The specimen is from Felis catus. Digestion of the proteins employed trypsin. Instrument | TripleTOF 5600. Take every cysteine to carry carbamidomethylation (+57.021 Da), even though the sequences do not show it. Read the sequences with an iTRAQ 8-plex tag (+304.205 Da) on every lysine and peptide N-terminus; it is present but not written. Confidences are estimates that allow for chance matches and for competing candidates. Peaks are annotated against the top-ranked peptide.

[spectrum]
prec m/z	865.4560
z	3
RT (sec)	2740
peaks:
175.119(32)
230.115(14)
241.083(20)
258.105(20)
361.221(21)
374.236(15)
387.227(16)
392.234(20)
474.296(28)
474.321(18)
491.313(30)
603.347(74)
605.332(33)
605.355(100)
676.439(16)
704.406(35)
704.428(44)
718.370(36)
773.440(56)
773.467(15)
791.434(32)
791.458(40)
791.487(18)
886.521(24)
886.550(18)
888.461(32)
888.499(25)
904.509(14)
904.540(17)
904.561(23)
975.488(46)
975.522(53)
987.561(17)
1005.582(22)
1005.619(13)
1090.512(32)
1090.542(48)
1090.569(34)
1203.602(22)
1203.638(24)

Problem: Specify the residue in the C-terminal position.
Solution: Arginine (R)

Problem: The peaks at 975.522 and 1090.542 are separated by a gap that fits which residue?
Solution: The residue matching the gap of 115.020 is aspartate (D), residue mass 115.027.

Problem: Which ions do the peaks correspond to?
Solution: 175.119 [y1 +R], 361.221 [y3 +SV], 474.296 [y4 +L], 603.347 [y5 +E], 718.370 [y6 +D], 888.461 [y8 +GL], 975.522 [y9 +S], 1090.542 [y10 +D], 1203.638 [y11 +L], 491.313 [b2 +SV], 605.355 [b3 +N], 704.428 [b4 +V], 791.458 [b5 +S], 904.540 [b6 +L], 1005.582 [b7 +T], 773.440 [b5-H2O], 886.521 [b6-H2O], 987.561 [b7-H2O], 230.115 [internal TQ]

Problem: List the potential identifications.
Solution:
1. SVNVSLTQEELDSGLDELSVR | 99%

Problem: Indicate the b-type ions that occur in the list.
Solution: b2, b3, b4, b5, b6 and b7.

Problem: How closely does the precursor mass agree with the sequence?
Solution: Error +2.8 ppm vs. calculated m/z 865.4536.